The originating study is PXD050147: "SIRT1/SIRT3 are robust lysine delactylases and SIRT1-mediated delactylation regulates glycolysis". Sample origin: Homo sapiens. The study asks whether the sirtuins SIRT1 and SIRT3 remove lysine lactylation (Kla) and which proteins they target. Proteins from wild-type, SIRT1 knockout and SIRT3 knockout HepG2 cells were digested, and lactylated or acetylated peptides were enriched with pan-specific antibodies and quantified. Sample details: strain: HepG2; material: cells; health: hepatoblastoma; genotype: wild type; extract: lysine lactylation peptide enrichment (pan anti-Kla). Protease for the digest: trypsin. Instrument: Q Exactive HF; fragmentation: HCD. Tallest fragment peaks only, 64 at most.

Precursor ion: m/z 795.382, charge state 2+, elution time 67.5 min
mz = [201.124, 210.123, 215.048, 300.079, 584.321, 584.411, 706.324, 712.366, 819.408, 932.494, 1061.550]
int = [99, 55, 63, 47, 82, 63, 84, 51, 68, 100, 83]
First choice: GDDQLELIK(+72.02)DDEK
Confidence in the match: 35%
Also possible: GDDQLELIKDDEK(+72.02) (prob. 5%); anything else (prob. 60%)
The fragments leave the site open.
Observed mass: 1588.749 Da
Fragment assignments under the best match:
706.32  y5
819.41  y6
932.49  y7
1061.55  y8